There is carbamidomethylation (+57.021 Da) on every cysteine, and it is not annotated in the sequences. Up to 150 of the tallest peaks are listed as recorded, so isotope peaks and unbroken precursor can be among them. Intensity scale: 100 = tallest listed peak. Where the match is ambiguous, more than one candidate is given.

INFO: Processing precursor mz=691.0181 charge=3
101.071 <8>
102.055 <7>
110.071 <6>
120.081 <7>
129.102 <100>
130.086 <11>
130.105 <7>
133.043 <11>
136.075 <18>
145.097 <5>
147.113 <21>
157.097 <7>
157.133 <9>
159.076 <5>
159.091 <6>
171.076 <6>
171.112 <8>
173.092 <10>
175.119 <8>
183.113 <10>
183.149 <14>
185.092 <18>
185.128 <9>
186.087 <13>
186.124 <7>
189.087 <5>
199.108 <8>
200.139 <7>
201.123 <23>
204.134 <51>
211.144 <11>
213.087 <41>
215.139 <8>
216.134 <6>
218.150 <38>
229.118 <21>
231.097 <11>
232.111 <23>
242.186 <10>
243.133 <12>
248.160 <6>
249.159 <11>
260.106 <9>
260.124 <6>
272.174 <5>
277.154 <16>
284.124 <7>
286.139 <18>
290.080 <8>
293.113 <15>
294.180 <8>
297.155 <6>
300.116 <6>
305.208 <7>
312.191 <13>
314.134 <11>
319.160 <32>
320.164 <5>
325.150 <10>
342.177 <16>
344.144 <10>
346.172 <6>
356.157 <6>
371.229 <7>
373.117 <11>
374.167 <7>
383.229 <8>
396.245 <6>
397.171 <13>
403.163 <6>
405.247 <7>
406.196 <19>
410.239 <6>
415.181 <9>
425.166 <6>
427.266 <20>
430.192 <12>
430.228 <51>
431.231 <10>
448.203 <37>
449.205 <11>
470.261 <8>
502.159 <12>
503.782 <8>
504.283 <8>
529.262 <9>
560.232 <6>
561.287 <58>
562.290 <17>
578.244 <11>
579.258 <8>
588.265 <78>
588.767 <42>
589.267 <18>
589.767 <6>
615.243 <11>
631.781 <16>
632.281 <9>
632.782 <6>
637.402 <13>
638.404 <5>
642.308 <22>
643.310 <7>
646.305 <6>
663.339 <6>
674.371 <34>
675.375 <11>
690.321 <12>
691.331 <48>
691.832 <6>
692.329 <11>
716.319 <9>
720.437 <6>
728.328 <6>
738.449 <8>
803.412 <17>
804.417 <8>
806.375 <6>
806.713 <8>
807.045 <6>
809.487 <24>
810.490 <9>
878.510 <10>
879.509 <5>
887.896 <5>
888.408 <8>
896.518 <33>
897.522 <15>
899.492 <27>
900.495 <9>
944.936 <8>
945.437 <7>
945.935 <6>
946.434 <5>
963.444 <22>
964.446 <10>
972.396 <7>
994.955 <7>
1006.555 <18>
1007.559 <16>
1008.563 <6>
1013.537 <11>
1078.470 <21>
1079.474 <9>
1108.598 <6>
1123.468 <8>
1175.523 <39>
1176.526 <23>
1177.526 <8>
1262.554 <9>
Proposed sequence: LKGQPLTASPDCEIIEDGK
ID confidence: 99%
Modifications: only the fixed ones; Molecular formula: C88H147N23O32S; Calculated mass: 2070.0303 Da; Precursor error: +1.0 ppm; Backbone bonds with an ion: 15 of 18; Protein's organism: Homo sapiens; Residues whose order the peaks leave open: L1-K2, G3-Q4, P5-L6
Ions assigned:
ion	m/z
y1-H2O	129.102
y10^2+	588.265
y5	561.287
y2	204.134
y10^2+ iso1	588.767
y10	1175.523
y4	448.203
y6	674.371
b9	896.518
y3	319.160
b8	809.487
y10 iso1	1176.526
y8	963.444
y9	1078.470
y1	147.113
b4	427.266
y10^2+ iso2	589.267
y5 iso1	562.290
y7	803.412
y11^2+	631.781
b9 iso1	897.522
b6	637.402
internal PLT	312.191
y4-H2O	430.192
internal PDCE	502.159
internal PDC	373.117
y6 iso1	675.375
imm(C(cam))	133.043
y1-NH3	130.086
internal PDCEI	615.243
y4 iso1	449.205
b2	242.186
b9-H2O	878.510
y8 iso1	964.446
y9 iso1	1079.474
b8 iso1	810.490
y11^2+ iso1	632.281
internal IEDG	415.181
y11	1262.554
b7	738.449
internal PLTAS	470.261
internal PLT-H2O	294.180
y10-H2O^2+	579.258
imm(Q)	101.071
y10 iso2	1177.526
internal PLTA	383.229
y7 iso1	804.417
imm(E)	102.055
y1-H2O iso1	130.105
b8^2+	405.247
y2-H2O	186.124
internal PDCEII	728.328
internal CEI	403.163
internal TAS	260.124
b11	1108.598
b4-NH3	410.239
y11^2+ iso2	632.782
internal SPD	300.116
y10^2+ iso3	589.767
b7-H2O	720.437
b8-H2O^2+	396.245
y3 iso1	320.164
b6 iso1	638.404
b9-H2O iso1	879.509

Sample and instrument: The biological source of the sample is Homo sapiens. Conditions of this sample: method: strong cation exchange fractionation; extract: strong cation exchange peptide fraction; fraction: SCX fraction 4. Digestion was done with trypsin. Ion dissociation was performed by HCD.